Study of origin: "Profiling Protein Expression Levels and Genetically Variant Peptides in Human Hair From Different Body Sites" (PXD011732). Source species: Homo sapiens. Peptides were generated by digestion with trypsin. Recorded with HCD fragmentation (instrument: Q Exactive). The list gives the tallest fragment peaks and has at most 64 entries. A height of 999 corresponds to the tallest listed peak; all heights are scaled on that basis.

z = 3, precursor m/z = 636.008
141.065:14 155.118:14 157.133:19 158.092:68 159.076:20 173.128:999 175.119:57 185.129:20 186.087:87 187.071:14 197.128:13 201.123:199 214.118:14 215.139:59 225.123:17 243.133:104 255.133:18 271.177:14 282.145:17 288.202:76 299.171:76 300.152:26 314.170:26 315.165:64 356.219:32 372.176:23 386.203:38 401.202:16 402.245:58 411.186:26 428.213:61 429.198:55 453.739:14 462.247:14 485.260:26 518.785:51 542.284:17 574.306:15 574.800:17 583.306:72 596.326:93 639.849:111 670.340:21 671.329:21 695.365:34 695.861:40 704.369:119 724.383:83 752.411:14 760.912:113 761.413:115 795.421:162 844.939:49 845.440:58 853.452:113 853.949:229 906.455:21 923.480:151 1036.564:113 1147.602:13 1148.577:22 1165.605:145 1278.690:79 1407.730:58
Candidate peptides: {"TVNALEIELQAQH(cam)NLR": 0.90}
Modified residues: carbamidomethylation on H13
Chemical formula: C81H136N26O27
Bond coverage: 14 of 15
Precursor neutral mass: 1905.002 Da
Residues the ladder does not order: T1-V2
Peak assignments:
157.133	AL-28 internal
158.092	y1-17
173.128	a2
175.119	y1
185.129	AL internal
186.087	NA internal
201.123	b2
214.118	VN internal
215.139	LE-28 internal
225.123	LE-18 internal
243.133	LE internal
271.177	y2-17
288.202	y2
299.171	NAL internal
314.170	ALE internal
315.165	b3
356.219	LEI internal
372.176	EIE internal
386.203	b4
402.245	y3
428.213	NALE internal
462.247	y7^2+
485.260	LEIE internal
518.785	y8^2+
574.306	y9-18^2+
583.306	y9^2+
596.326	y4
639.849	y10^2+
695.365	y11-18^2+
695.861	y11-17^2+
704.369	y11^2+
724.383	y5
760.912	y12^2+
761.413	y12^2+ 13C
795.421	y6
844.939	y14-17^2+
845.440	y14-17^2+ 13C
853.452	y14^2+
853.949	y14^2+ 13C
906.455	y7-17
923.480	y7
1036.564	y8
1147.602	y9-18
1148.577	y9-17
1165.605	y9
1278.690	y10
1407.730	y11